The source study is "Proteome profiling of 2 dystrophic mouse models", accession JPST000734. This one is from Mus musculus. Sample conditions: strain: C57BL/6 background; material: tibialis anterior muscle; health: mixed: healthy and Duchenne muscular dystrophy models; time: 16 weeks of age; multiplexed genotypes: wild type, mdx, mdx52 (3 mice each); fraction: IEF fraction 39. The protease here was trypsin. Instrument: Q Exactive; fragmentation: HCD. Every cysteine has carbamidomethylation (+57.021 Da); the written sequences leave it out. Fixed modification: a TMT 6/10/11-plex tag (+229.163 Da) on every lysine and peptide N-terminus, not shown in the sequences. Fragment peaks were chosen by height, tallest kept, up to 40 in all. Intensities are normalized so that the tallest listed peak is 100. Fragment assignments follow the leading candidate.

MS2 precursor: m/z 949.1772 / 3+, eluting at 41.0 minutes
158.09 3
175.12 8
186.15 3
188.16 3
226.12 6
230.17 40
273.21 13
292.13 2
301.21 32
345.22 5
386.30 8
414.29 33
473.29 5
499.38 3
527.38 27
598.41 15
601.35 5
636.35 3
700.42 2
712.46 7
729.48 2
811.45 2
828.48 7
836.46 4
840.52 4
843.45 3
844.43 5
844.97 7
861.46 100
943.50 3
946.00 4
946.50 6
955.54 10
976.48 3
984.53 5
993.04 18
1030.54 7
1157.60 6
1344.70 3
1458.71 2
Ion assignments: 175.12: y1 | 345.22: y3 | 636.35: y5 | 861.46: y7 | 976.48: y8 | 844.97: y12++ | 946.00: y14++ | 301.21: b1 | 414.29: b2 | 527.38: b3 | 598.41: b4 | 712.46: b5 | 840.52: b6 | 955.54: b7 | 1157.60: b9 | 993.04: b14++ | 158.09: y1-NH3 | 844.43: y7-NH3 | 836.46: y12-NH3++ | 984.53: b14-NH3++ | 273.21: a1 | 386.30: a2 | 499.38: a3 | 943.50: precursor-NH3+++ | 226.12: int. PQ | 292.13: int. QY | 473.29: int. KD | 601.35: int. QKD | 700.42: int. VQKD | 230.17: intact tag | 946.50: y14++ iso1
Best hit: ALLANQDSDQVQKDPQYQGLR, 99%
Precursor error: -1.3 ppm; Cleavages seen: 13 of 20; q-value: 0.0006; From protein: Serine--tRNA ligase, mitochondrial (Sars2, Q9JJL8); Organism: Mus musculus; Order taken from the database: S8-D9, Q10-K13, P15-Q16, Y17-Q18, G19-L20